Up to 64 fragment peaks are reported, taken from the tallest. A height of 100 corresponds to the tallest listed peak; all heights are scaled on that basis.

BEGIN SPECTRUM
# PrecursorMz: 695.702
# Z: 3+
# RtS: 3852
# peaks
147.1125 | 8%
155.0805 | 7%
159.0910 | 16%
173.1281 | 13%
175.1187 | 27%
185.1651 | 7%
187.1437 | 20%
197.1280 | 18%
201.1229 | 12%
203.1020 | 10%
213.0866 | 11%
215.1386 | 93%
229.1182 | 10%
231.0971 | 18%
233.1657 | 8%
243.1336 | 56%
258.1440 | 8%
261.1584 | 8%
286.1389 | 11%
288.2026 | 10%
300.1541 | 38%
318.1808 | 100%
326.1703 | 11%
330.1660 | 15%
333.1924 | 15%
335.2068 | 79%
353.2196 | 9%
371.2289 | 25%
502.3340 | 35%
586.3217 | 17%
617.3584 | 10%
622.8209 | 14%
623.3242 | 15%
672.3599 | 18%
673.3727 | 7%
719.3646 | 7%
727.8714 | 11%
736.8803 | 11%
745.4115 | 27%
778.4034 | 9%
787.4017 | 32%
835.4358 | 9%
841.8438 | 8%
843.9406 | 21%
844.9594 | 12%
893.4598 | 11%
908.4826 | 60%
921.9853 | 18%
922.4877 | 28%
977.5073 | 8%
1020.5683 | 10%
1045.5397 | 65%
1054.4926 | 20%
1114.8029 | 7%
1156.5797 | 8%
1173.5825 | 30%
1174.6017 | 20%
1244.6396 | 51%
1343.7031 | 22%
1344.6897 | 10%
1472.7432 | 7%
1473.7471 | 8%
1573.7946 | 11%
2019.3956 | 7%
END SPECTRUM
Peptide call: LEGVLTEVAQHYQDTLIR
Match confidence: very high
Elemental formula: C92H149N25O30 | Theoretical neutral mass: 2084.0902 Da | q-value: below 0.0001 | Species: Canis lupus
Interpreted peaks: 175.1187 (y1) | 288.2026 (y2) | 502.3340 (y4) | 617.3584 (y5) | 745.4115 (y6) | 908.4826 (y7) | 1045.5397 (y8) | 1244.6396 (y10) | 622.8209 (y10(2+)) | 1343.7031 (y11) | 672.3599 (y11(2+)) | 1472.7432 (y12) | 736.8803 (y12(2+)) | 1573.7946 (y13) | 787.4017 (y13(2+)) | 843.9406 (y14(2+)) | 921.9853 (y16(2+)) | 243.1336 (b2) | 300.1541 (b3) | 1156.5797 (y9-NH3) | 727.8714 (y12-H2O(2+)) | 778.4034 (y13-H2O(2+)) | 835.4358 (y14-NH3(2+)) | 977.5073 (y17-H2O(2+)) | 215.1386 (a2) | 201.1229 (int(EV-CO)) | 203.1020 (int(TE-CO)) | 213.0866 (int(TE-H2O)) | 229.1182 (int(EV)) | 231.0971 (int(TE)) | 286.1389 (int(EGV)) | 330.1660 (int(TEV)) | 371.2289 (int(GVLT)) | 623.3242 (y10(2+) iso1) | 922.4877 (y16(2+) iso1) | 1473.7471 (y12 iso1)

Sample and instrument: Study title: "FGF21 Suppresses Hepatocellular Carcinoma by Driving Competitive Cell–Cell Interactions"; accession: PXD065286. The sample derives from Canis lupus familiaris. Sample conditions: strain: MDCK; material: cells; genotype: FLAG-tagged ASK1 stable expression with tetracycline-inducible Scrib shRNA; extract: biotin switch, anti-FLAG immunoprecipitation of ASK1, trypsin digest. The sample was digested using trypsin. Mass spectrometer used: Q Exactive.